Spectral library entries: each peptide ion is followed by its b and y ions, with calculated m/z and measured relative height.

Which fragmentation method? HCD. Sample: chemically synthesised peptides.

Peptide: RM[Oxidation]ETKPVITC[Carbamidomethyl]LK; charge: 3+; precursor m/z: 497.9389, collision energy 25
m=147.113;h=7 (y1)
m=260.197;h=2 (y2)
m=267.621;h=1 (b4^2)
m=304.144;h=1 (b2)
m=317.683;h=1 (y5^2)
m=331.668;h=5 (b5^2)
m=380.195;h=9 (b6^2)
m=415.744;h=100 (y7^2)
m=420.228;h=3 (y3)
m=429.729;h=18 (b7^2)
m=433.186;h=13 (b3)
m=479.791;h=2 (y8^2)
m=486.271;h=6 (b8^2)
m=521.275;h=16 (y4)
m=530.315;h=7 (y9^2)
m=534.234;h=28 (b4)
m=536.795;h=2 (b9^2)
m=616.810;h=5 (b10^2)
m=634.359;h=37 (y5)
m=662.329;h=45 (b5)
m=668.354;h=1 (y11^2)
m=673.352;h=4 (b11^2)
m=733.428;h=13 (y6)
m=759.382;h=1 (b6)
m=830.480;h=40 (y7)
m=858.450;h=1 (b7)
m=958.575;h=1 (y8)

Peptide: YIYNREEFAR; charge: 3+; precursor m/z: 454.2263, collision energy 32
m=175.119;h=9 (y1)
m=246.156;h=1 (y2)
m=277.155;h=2 (b2)
m=393.224;h=5 (y3)
m=404.209;h=2 (y6^2)
m=440.218;h=1 (b3)
m=461.230;h=7 (y7^2)
m=522.267;h=3 (y4)
m=542.762;h=100 (y8^2)
m=599.304;h=34 (y9^2)
m=651.310;h=5 (y5)

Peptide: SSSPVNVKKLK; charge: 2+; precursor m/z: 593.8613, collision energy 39
m=147.113;h=53 (y1)
m=175.071;h=40 (b2)
m=260.197;h=40 (y2)
m=262.103;h=4 (b3)
m=359.156;h=5 (b4)
m=365.253;h=9 (y6^2)
m=388.292;h=46 (y3)
m=414.787;h=12 (y7^2)
m=458.225;h=2 (b5)
m=463.313;h=72 (y8^2)
m=506.829;h=24 (y9^2)
m=516.387;h=51 (y4)
m=615.455;h=30 (y5)
m=671.336;h=4 (b7)
m=729.498;h=100 (y6)
m=828.567;h=50 (y7)
m=925.619;h=70 (y8)
m=927.526;h=4 (b9)
m=1012.651;h=19 (y9)
m=1040.610;h=3 (b10)

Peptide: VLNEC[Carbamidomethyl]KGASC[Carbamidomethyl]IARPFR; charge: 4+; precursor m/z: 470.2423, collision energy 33
m=175.119;h=25 (y1)
m=213.160;h=20 (b2)
m=216.131;h=6 (y5^3)
m=474.908;h=25 (y12^3)
m=503.766;h=11 (y8^2)
m=517.922;h=9 (y13^3)
m=539.285;h=19 (y9^2)
m=555.936;h=60 (y14^3)
m=567.795;h=100 (y10^2)
m=593.631;h=47 (y15^3)
m=631.843;h=29 (y11^2)
m=711.858;h=38 (y12^2)
m=776.380;h=17 (y13^2)

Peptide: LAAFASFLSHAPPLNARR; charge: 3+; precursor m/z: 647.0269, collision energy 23
m=175.119;h=5 (y1)
m=185.128;h=40 (b2)
m=256.166;h=23 (b3)
m=403.234;h=7 (b4)
m=412.248;h=11 (y7^2)
m=447.767;h=3 (y8^2)
m=474.271;h=6 (b5)
m=516.297;h=6 (y9^2)
m=516.300;h=6 (y4)
m=559.812;h=13 (y10^2)
m=616.355;h=15 (y11^2)
m=689.889;h=14 (y12^2)
m=733.405;h=54 (y13^2)
m=768.923;h=71 (y14^2)
m=769.412;h=52 (b15^2)
m=842.458;h=53 (y15^2)
m=877.976;h=100 (y16^2)
m=913.495;h=32 (y17^2)

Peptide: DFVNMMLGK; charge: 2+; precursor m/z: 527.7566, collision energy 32
m=147.113;h=7 (y1)
m=204.134;h=36 (y2)
m=263.103;h=91 (b2)
m=290.153;h=2 (y5^2)
m=317.218;h=42 (y3)
m=362.171;h=7 (b3)
m=396.709;h=1 (y7^2)
m=448.259;h=28 (y4)
m=470.243;h=1 (y8^2)
m=579.299;h=28 (y5)
m=607.254;h=4 (b5)
m=693.342;h=100 (y6)
m=738.295;h=1 (b6)
m=792.411;h=99 (y7)

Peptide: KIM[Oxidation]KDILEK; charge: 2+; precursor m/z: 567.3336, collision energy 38
m=147.113;h=100 (y1)
m=242.186;h=10 (b2)
m=276.155;h=41 (y2)
m=316.675;h=5 (b5^2)
m=373.217;h=7 (b6^2)
m=389.239;h=30 (y3)
m=502.324;h=27 (y4)
m=517.317;h=12 (b4)
m=617.350;h=44 (y5)
m=632.344;h=19 (b5)
m=745.428;h=43 (b6)
m=745.445;h=43 (y6)
m=858.512;h=13 (b7)
m=892.481;h=32 (y7)
m=987.554;h=10 (b8)
m=1005.565;h=19 (y8)

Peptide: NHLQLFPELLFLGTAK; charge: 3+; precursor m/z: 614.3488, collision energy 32
m=147.113;h=7 (y1)
m=218.150;h=7 (y2)
m=247.130;h=5 (b4^2)
m=252.109;h=19 (b2)
m=303.672;h=3 (b5^2)
m=318.689;h=1 (y6^2)
m=319.198;h=8 (y3)
m=365.193;h=20 (b3)
m=375.231;h=1 (y7^2)
m=376.219;h=32 (y4)
m=425.732;h=4 (b7^2)
m=489.303;h=29 (y5)
m=490.253;h=3 (b8^2)
m=493.252;h=51 (b4)
m=544.821;h=44 (y10^2)
m=546.795;h=5 (b9^2)
m=603.338;h=3 (b10^2)
m=606.336;h=100 (b5)
m=618.355;h=6 (y11^2)
m=636.372;h=78 (y6)
m=749.456;h=54 (y7)
m=753.404;h=82 (b6)
m=862.540;h=41 (y8)
m=979.500;h=33 (b8)
m=991.582;h=21 (y9)
m=1088.635;h=50 (y10)
m=1092.584;h=15 (b9)
m=1205.668;h=4 (b10)

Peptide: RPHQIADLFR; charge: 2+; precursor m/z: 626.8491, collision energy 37
m=175.119;h=69 (y1)
m=254.161;h=15 (b2)
m=316.685;h=3 (b5^2)
m=322.187;h=6 (y2)
m=352.204;h=3 (b6^2)
m=391.220;h=3 (b3)
m=409.717;h=27 (b7^2)
m=435.271;h=100 (y3)
m=466.259;h=3 (b8^2)
m=500.272;h=13 (y8^2)
m=519.279;h=6 (b4)
m=548.799;h=5 (y9^2)
m=550.298;h=5 (y4)
m=621.336;h=6 (y5)
m=632.363;h=4 (b5)
m=703.400;h=6 (b6)
m=734.420;h=12 (y6)
m=818.427;h=84 (b7)
m=862.478;h=19 (y7)
m=931.511;h=15 (b8)
m=999.537;h=14 (y8)
m=1078.579;h=10 (b9)
m=1096.590;h=31 (y9)

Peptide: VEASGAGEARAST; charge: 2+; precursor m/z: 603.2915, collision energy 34
m=120.066;h=3 (y1)
m=207.098;h=2 (y2)
m=229.118;h=100 (b2)
m=300.155;h=22 (b3)
m=346.172;h=1 (y7^2)
m=381.691;h=1 (y8^2)
m=387.187;h=3 (b4)
m=410.201;h=1 (y9^2)
m=434.236;h=5 (y4)
m=444.209;h=2 (b5)
m=453.717;h=2 (y10^2)
m=489.236;h=2 (y11^2)
m=500.246;h=1 (b11^2)
m=505.273;h=28 (y5)
m=515.246;h=2 (b6)
m=572.267;h=2 (b7)
m=634.315;h=9 (y6)
m=691.337;h=60 (y7)
m=762.374;h=22 (y8)
m=819.396;h=54 (y9)
m=906.428;h=57 (y10)
m=928.448;h=2 (b10)
m=977.465;h=82 (y11)
m=999.485;h=1 (b11)
m=1086.517;h=1 (b12)
m=1106.507;h=11 (y12)

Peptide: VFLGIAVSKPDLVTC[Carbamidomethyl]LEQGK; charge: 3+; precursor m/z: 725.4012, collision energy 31
m=147.113;h=56 (y1)
m=204.134;h=20 (y2)
m=247.144;h=16 (b2)
m=332.193;h=17 (y3)
m=417.250;h=30 (b4)
m=461.235;h=16 (y4)
m=530.334;h=17 (b5)
m=574.320;h=15 (y5)
m=630.319;h=18 (y11^2)
m=694.366;h=35 (y12^2)
m=734.350;h=28 (y6)
m=737.882;h=30 (y13^2)
m=787.416;h=47 (y14^2)
m=822.935;h=100 (y15^2)
m=835.398;h=60 (y7)
m=907.988;h=49 (y17^2)
m=934.466;h=21 (y8)
m=1259.630;h=87 (y11)
m=1387.725;h=17 (y12)
m=1474.757;h=18 (y13)

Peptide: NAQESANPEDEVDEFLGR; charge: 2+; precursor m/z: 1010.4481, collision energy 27
m=175.119;h=3 (y1)
m=186.087;h=6 (b2)
m=232.140;h=23 (y2)
m=314.146;h=27 (b3)
m=345.224;h=13 (y3)
m=443.188;h=24 (b4)
m=492.293;h=15 (y4)
m=530.221;h=13 (b5)
m=601.258;h=12 (b6)
m=621.336;h=12 (y5)
m=653.302;h=5 (y11^2)
m=710.323;h=1 (y12^2)
m=715.301;h=17 (b7)
m=736.362;h=16 (y6)
m=812.353;h=1 (b8)
m=835.431;h=8 (y7)
m=853.879;h=1 (y15^2)
m=917.908;h=4 (y16^2)
m=941.396;h=1 (b9)
m=953.427;h=1 (y17^2)
m=964.473;h=10 (y8)
m=1056.423;h=1 (b10)
m=1079.500;h=10 (y9)
m=1185.465;h=1 (b11)
m=1208.543;h=4 (y10)
m=1284.534;h=1 (b12)
m=1305.596;h=100 (y11)
m=1399.561;h=1 (b13)
m=1419.639;h=27 (y12)
m=1490.676;h=11 (y13)
m=1528.603;h=1 (b14)
m=1577.708;h=17 (y14)
m=1675.672;h=1 (b15)
m=1706.750;h=8 (y15)
m=1788.756;h=1 (b16)
m=1834.809;h=1 (y16)

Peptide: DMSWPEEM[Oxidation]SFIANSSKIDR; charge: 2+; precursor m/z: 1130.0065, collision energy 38
m=175.119;h=49 (y1)
m=247.075;h=30 (b2)
m=334.107;h=29 (b3)
m=618.357;h=12 (y5)
m=705.389;h=14 (y6)
m=819.432;h=31 (y7)
m=870.417;h=17 (y15^2)
m=890.469;h=100 (y8)
m=1003.553;h=46 (y9)
m=1150.621;h=29 (y10)
m=1237.654;h=43 (y11)

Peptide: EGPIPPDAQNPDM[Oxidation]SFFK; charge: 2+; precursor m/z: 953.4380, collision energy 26
m=147.113;h=1 (y1)
m=187.071;h=1 (b2)
m=284.124;h=4 (b3)
m=294.181;h=1 (y2)
m=397.208;h=7 (b4)
m=441.250;h=1 (y3)
m=494.261;h=2 (b5)
m=528.282;h=1 (y4)
m=675.317;h=1 (y5)
m=706.341;h=1 (b7)
m=706.811;h=1 (y12^2)
m=755.338;h=100 (y13^2)
m=777.378;h=1 (b8)
m=860.406;h=2 (y15^2)
m=887.397;h=4 (y7)
m=888.917;h=1 (y16^2)
m=905.436;h=1 (b9)
m=1001.440;h=2 (y8)
m=1019.479;h=1 (b10)
m=1129.498;h=1 (y9)
m=1200.535;h=2 (y10)
m=1315.562;h=1 (y11)
m=1412.615;h=4 (y12)
m=1509.668;h=17 (y13)